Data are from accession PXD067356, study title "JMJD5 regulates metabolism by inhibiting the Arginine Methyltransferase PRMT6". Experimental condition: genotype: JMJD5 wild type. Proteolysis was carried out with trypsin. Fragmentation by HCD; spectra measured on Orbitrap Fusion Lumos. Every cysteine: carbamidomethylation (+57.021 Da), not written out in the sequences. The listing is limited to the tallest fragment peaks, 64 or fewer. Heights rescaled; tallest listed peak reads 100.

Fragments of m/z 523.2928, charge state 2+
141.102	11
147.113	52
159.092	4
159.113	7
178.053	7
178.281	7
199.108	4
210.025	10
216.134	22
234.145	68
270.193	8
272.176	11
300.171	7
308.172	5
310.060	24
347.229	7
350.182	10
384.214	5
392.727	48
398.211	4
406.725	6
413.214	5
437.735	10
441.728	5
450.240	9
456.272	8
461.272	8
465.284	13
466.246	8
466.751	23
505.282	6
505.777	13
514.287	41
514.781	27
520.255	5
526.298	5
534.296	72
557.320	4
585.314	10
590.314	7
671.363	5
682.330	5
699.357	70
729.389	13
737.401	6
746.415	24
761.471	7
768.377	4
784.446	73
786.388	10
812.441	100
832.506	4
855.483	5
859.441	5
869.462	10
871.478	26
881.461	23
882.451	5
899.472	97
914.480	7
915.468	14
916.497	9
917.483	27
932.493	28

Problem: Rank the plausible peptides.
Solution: LWRENLSK (99%)

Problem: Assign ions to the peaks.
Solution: 812.441 [b_6], 899.472 [b_7], 784.446 [a_6], 699.357 [b_5], 234.145 [y_2], 147.113 [y_1], 514.287 [prec-H2O++], 932.493 [y_7], 514.781 [prec-NH3++], 871.478 [a_7], 746.415 [y_6], 466.751 [y_7++], 881.461 [b_7-H2O], 216.134 [y_2-H2O], 915.468 [y_7-NH3], 729.389 [y_6-NH3], 272.176 [a_2], 350.182 [b_5++], 585.314 [b_4], 450.240 [b_7++], 456.272 [b_3], 461.272 [y_4], 347.229 [y_3], 914.480 [y_7-H2O], 300.171 [b_2], 590.314 [y_5], 406.725 [b_6++], 882.451 [b_7-NH3], 441.728 [b_7-NH3++], 671.363 [a_5], 682.330 [b_5-NH3], 398.211 [b_6-NH3++], 557.320 [a_4], 159.092 [imm. W]

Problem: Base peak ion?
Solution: m/z 812.441 is due to b_6, that is, the first 6 residues (LWRENL), charge 1+.

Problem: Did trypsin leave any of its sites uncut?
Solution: 1, namely after R3.

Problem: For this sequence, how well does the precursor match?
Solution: The calculated m/z comes out at 523.2931, for an error of -0.6 ppm.

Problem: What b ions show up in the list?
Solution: b2, b3, b4, b5, b6 and b7.